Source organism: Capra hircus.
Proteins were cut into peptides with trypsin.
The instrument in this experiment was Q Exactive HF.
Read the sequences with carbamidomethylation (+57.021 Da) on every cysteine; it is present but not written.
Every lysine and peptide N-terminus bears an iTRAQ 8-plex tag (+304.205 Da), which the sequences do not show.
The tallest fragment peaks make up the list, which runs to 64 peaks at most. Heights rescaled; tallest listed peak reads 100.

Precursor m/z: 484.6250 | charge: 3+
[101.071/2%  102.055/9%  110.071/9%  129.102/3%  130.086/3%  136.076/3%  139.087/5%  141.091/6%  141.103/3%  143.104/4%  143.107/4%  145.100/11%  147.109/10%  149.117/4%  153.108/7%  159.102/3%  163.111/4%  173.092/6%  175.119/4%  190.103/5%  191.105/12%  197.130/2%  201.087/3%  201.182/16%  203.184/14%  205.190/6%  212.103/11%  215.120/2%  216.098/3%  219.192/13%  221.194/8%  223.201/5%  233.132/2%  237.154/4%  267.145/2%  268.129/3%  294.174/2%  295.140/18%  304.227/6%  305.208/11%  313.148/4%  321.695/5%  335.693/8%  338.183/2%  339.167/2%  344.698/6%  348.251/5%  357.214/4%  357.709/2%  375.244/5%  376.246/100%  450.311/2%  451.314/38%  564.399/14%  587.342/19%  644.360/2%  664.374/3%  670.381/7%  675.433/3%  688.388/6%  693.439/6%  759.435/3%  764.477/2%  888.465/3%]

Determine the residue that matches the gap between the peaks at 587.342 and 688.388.
Subtraction gives 101.046, which matches the residue mass of threonine (T) (101.048).

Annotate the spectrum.
102.055 [immonium E], 173.092 [internal TA], 201.087 [internal AE], 212.103 [internal PN], 216.098 [internal NT], 295.140 [internal PNT-H2O], 305.208 [cleaved tag], 313.148 [internal PNT], 348.251 [a1], 376.246 [b1], 451.314 [y1], 564.399 [y2], 587.342 [b3], 670.381 [b4-H2O], 675.433 [y3-H2O], 688.388 [b4], 693.439 [y3], 764.477 [y4], 888.465 [b6]

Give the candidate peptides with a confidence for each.
APNTAELK
Assignment confidence: near certain
Other candidates: none found

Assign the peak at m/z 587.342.
It is b3 at m/z 587.342: the first 3 residues (APN), charge 1+.